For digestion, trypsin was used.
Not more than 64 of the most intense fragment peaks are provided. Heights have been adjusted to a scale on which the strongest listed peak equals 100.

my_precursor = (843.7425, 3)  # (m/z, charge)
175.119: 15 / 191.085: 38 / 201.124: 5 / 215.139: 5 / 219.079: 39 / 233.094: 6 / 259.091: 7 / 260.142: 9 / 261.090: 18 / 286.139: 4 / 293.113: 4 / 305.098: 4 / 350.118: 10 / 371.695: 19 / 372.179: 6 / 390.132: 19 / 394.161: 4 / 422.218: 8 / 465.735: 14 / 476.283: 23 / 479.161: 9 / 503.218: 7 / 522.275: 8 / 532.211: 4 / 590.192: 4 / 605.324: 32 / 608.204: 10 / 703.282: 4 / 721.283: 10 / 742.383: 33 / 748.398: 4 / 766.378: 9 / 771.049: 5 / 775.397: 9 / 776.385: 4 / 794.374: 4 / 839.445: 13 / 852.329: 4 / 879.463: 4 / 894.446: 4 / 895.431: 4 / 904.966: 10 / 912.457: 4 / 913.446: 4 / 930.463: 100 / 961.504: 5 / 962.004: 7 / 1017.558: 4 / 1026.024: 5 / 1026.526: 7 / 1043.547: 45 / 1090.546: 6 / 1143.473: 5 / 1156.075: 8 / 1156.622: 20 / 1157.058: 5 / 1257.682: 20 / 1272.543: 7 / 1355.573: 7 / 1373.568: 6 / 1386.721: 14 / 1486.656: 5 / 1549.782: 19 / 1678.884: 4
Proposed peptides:
1. SMMEEIMKYETLISTHESTIR | 0.99
Theoretical neutral mass: 2528.1961 Da | Error: +3.8 ppm | Bonds covered: 17 of 20 | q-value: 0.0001 | Residues whose order the peaks leave open: S1-M2, S18-I20
Peaks accounted for: y1 175.119, y4 476.283, y5 605.324, y6 742.383, y6²⁺ 371.695, y7²⁺ 422.218, y8 930.463, y8²⁺ 465.735, y9 1043.547, y9²⁺ 522.275, y10 1156.622, y11 1257.682, y12 1386.721, y13 1549.782, y13²⁺ 775.397, y14²⁺ 839.445, y15²⁺ 904.966, y16²⁺ 961.504, y17²⁺ 1026.024, y18²⁺ 1090.546, y19²⁺ 1156.075, y19³⁺ 771.049, b2 219.079, b3 350.118, b4 479.161, b5 608.204, b6 721.283, b7 852.329, b11 1373.568, b12 1486.656, y8-H2O 912.457, y9-NH3 1026.526, b5-H2O 590.192, b6-H2O 703.282, b11-H2O 1355.573, a2 191.085, int(IS) 201.124, int(TL) 215.139, int(ME-CO) 233.094, int(EE) 259.091, int(MK) 260.142, int(ME) 261.090, int(YE) 293.113, int(MEE) 390.132, int(YET) 394.161, int(MEEI) 503.218, y16²⁺ isotope 962.004